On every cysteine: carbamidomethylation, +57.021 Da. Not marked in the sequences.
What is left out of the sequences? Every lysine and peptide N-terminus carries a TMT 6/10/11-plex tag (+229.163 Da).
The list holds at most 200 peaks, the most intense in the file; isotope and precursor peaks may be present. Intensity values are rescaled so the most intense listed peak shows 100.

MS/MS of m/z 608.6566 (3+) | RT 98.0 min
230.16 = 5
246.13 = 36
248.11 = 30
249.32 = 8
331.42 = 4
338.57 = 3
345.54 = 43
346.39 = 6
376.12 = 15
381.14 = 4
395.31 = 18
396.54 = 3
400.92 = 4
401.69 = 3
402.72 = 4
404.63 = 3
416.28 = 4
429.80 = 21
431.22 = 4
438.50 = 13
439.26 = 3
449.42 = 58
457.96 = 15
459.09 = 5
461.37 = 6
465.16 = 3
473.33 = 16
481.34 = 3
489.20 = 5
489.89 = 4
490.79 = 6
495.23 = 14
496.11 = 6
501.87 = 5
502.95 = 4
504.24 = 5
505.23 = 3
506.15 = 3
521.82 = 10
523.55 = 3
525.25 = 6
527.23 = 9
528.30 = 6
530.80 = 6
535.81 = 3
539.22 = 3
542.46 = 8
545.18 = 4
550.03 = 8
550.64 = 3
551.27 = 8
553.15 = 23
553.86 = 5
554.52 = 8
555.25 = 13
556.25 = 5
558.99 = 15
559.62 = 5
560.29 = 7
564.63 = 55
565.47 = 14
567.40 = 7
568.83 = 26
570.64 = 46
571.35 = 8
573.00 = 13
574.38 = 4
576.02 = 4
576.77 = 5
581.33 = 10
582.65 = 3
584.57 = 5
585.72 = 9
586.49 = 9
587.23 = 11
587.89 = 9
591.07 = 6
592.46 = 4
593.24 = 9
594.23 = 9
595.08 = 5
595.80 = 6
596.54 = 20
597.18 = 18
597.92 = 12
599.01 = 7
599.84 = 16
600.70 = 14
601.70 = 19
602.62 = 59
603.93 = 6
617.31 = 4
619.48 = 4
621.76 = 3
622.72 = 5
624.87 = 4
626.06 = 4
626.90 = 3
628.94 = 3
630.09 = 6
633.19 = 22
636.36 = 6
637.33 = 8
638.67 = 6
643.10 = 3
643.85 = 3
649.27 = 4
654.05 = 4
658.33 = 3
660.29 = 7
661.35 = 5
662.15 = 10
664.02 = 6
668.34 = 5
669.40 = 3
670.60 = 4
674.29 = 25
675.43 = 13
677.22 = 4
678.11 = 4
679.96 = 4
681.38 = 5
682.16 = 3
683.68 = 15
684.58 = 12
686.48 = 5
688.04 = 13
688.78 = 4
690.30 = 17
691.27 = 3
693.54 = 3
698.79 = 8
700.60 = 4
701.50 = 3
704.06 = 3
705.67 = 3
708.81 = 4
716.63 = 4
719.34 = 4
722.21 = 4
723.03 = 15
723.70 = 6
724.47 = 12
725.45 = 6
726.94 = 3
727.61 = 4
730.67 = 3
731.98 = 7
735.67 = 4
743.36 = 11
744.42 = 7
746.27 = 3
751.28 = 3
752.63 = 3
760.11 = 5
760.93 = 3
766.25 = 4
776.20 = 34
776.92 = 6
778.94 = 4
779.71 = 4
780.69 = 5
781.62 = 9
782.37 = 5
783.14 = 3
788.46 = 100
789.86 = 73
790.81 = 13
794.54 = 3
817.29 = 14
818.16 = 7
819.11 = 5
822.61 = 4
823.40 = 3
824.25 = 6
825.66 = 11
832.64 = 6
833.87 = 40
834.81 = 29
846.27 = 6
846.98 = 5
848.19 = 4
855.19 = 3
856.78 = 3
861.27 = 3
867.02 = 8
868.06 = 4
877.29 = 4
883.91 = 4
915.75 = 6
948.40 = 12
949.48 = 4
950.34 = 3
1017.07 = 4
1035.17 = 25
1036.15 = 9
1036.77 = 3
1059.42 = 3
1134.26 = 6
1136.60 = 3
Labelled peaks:
246.13: y2
345.54: b4 2+
395.31: b5 2+
457.96: y4
459.09: y4 isotope
553.15: b3
568.83: b8 2+
602.62: prec-H2O 3+
633.19: b9 2+
683.68: b10 2+ or y12-H2O 2+
688.04: y6
690.30: b4
691.27: b4 isotope
789.86: b12 2+
817.29: y7
818.16: y7 isotope
825.66: b13 2+
948.40: y8
949.48: y8 isotope
1035.17: y9
1036.15: y9 isotope
1136.60: b8
Sequence: PLLHVSMEETPDAR
Estimated confidence: very strong, 99%
Mods: only the fixed ones
Calculated monoisotopic mass: 1822.9450 Da
Intensity explained: 24%
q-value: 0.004
From protein: Capping protein inhibiting regulator of actin like (Cracdl, E9Q3M9)
Location: 272-285

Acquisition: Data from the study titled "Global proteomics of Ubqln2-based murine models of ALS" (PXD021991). Organisms in this study: Homo sapiens and Mus musculus. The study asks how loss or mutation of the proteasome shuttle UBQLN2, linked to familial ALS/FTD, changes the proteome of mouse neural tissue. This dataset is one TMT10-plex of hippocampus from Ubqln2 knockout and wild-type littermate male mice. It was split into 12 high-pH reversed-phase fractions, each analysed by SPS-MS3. Sample conditions: material: hippocampus; tmt channels: Ubqln2 knockout and wild type littermates mixed; method: TMT10-plex SPS-MS3, Orbitrap Fusion; fraction: 10. Protease for the digest: trypsin. Peptides were fragmented with CID. Fragment tolerance: 0.5 m/z.